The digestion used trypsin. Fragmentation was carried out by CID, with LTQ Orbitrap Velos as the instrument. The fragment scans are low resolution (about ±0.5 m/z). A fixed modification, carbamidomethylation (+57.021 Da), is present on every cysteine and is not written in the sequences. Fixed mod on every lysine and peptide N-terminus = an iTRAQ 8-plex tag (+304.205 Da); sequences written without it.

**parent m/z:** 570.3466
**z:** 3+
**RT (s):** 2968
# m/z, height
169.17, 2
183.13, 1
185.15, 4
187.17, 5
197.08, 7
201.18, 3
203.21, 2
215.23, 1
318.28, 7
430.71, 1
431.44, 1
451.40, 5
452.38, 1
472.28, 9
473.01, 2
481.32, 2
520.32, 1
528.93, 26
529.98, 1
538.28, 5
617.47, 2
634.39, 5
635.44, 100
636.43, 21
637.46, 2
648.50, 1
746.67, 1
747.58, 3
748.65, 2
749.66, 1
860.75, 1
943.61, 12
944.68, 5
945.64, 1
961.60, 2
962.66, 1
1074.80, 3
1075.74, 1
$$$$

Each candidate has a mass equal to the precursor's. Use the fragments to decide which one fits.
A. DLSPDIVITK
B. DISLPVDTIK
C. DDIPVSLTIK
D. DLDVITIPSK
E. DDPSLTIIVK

Answer: D

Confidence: 99%
Peak annotations:
y3++	318.28
y1	451.40
y1 iso1	452.38
b6-H2O++	472.28
b7-H2O++	528.93
y3-H2O	617.47
y3	635.44
y3 iso1	636.43
b4	747.58
b6-H2O	943.61
b6	961.60
b7	1074.80
b7 iso1	1075.74